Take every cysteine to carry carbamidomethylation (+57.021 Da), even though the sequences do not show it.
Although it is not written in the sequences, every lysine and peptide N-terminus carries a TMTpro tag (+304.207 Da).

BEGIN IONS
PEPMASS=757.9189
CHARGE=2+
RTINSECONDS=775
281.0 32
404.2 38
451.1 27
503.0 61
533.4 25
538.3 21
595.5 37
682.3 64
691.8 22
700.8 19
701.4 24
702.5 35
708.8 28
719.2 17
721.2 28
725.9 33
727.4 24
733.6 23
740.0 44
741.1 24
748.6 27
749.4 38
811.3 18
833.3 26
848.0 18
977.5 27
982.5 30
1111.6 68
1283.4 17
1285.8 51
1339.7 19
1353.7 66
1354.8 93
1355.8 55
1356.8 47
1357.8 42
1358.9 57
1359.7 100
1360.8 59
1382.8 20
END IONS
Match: VENGESGSK 99%
Elemental formula: C51[13C]14H109N13[15N]4O23; Monoisotopic mass: 1513.8233 Da; Error: -0.1 ppm; Taxon: Mus musculus; Residues whose order the peaks leave open: N3-G4
Fragment ions: y1 +K (451.1), y2 +S (538.3), y3 +G (595.5), y4 +S (682.3), y5 +E (811.3), y7 +NG (982.5), y8 +E (1111.6), b1 +V (404.2), b2 +E (533.4), b5 +NGE (833.3), b7 +SG (977.5)

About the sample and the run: Sample organism: Mus musculus. Conditions of this sample: material: liver; mixed channels: liver from 8 mouse strains (129S1/SvImJ, A/J, C57BL/6J, CAST/EiJ, NOD/ShiLtJ, NZO/HlLtJ, PWK/PhJ, WSB/EiJ). Cleaved with trypsin. Setup: Orbitrap Eclipse, CID. MS2 resolution: low (0.5 m/z tolerance).